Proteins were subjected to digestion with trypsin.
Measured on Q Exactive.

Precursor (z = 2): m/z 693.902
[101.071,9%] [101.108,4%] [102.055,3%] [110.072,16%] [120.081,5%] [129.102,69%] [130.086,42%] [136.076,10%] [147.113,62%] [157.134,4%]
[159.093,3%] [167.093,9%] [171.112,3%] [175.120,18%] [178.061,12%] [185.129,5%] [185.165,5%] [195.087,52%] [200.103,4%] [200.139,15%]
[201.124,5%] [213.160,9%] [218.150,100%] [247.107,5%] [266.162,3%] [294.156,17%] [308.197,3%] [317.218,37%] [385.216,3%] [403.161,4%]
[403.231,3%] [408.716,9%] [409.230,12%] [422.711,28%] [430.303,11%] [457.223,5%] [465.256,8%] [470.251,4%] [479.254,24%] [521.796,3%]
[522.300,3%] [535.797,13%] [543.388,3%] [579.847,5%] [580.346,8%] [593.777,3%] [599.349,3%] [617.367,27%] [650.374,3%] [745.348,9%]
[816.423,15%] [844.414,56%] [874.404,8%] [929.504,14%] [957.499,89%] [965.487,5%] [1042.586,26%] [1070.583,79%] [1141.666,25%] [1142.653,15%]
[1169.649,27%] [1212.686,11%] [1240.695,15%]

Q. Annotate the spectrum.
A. y1 = 147.113, y2 = 218.150, y3 = 317.218, y4 = 430.303, y5 = 543.388, y11++ = 579.847, b3 = 385.216, b7 = 745.348, b8 = 844.414, b8++ = 422.711, b9 = 957.499, b9++ = 479.254, b10 = 1070.583, b10++ = 535.797, b11 = 1169.649, b12 = 1240.695, y1-H2O = 129.102, y1-NH3 = 130.086, y2-H2O = 200.139, y11-NH3 = 1141.666, b9-H2O++ = 470.251, a2 = 201.124, a8 = 816.423, a9 = 929.504, a10 = 1042.586, a12 = 1212.686, int VA = 171.112, int VL-CO = 185.165, int VL = 213.160, immonium K = 101.108

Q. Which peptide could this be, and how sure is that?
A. LDRDTSGVLLVAK, confident

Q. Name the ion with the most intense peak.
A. The peak at m/z 218.150 is the ion y2, which here means the last 2 residues (AK), charge 1+.

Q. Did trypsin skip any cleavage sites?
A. 1, C-terminal to R3.